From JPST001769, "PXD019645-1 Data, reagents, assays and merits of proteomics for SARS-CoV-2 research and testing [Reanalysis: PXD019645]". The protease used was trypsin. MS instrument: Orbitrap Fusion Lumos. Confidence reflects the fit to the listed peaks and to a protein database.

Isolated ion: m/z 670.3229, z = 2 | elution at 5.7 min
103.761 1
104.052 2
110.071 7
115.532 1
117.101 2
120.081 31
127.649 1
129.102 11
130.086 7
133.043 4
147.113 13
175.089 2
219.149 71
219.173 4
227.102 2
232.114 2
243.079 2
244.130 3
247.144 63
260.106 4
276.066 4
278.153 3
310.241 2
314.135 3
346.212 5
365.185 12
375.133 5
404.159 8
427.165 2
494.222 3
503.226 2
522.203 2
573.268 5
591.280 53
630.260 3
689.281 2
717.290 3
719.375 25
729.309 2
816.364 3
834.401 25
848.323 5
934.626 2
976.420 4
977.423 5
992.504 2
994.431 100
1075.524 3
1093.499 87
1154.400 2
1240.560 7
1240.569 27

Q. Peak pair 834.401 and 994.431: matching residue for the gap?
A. It works out to 160.030, which fits cysteine (C) with carbamidomethylation (residue mass 160.031).

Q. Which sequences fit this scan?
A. VFVC(cam)DKPESMK
Confidence: 0.99
Other possibilities: none

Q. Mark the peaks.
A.
147.113 → y1+ +K
278.153 → y2+ +M
365.185 → y3+ +S
494.222 → y4+ +E
591.280 → y5+ +P
719.375 → y6+ +K
834.401 → y7+ +D
994.431 → y8+ +C(cam)
1093.499 → y9+ +V
1240.569 → y10+ +F
247.144 → b2+ +VF
346.212 → b3+ +V
129.102 → y1-H2O+
130.086 → y1-NH3+
573.268 → y5-H2O+
976.420 → y8-H2O+
219.149 → a2+
227.102 → internal PE
244.130 → internal DK
260.106 → internal VC(cam)
276.066 → internal C(cam)D
314.135 → internal PES
375.133 → internal VC(cam)D
404.159 → internal C(cam)DK
503.226 → internal VC(cam)DK
522.203 → internal FVC(cam)D
104.052 → imm M
120.081 → imm F
133.043 → imm C(cam)
977.423 → y8-H2O+ isotope

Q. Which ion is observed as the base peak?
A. The peak at m/z 994.431 is y8+: the last 8 residues (CDKPESMK), charge 1+.